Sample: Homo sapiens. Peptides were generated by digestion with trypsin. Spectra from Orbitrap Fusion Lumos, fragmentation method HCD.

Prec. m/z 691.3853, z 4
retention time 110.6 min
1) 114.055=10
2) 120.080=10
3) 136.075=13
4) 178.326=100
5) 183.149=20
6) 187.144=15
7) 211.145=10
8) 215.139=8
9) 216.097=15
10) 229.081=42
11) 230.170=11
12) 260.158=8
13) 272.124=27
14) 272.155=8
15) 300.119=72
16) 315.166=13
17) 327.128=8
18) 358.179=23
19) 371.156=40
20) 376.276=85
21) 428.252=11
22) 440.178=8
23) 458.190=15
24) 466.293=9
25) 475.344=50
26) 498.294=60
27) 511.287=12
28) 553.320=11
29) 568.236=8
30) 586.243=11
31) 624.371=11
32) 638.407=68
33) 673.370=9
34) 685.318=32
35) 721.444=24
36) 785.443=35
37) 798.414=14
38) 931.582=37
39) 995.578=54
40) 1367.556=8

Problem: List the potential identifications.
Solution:
- (ac)-ADAASQVLLGSGLTILSQPLM(ox)YVK(tmt), probability 0.99

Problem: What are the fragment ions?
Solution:
b_1: 114.055
imm. Y: 136.075
int(PL-CO): 183.149
int(LT-CO): 187.144
int(PL): 211.145
int(LT): 215.139
int(SQ): 216.097
b_2: 229.081
whole tag: 230.170
a_3: 272.124
b_3: 300.119
int(SQV): 315.166
int(PLM(ox)): 358.179
b_4: 371.156
y_1: 376.276
int(SQVL): 428.252
b_5-H2O: 440.178
b_5: 458.190
y_6-CH4SO(2+): 466.293
y_2: 475.344
y_6(2+): 498.294
b_6-H2O: 568.236
b_6: 586.243
y_3: 638.407
b_7: 685.318
y_4-CH4SO: 721.444
y_4: 785.443
y_6-CH4SO: 931.582
y_6: 995.578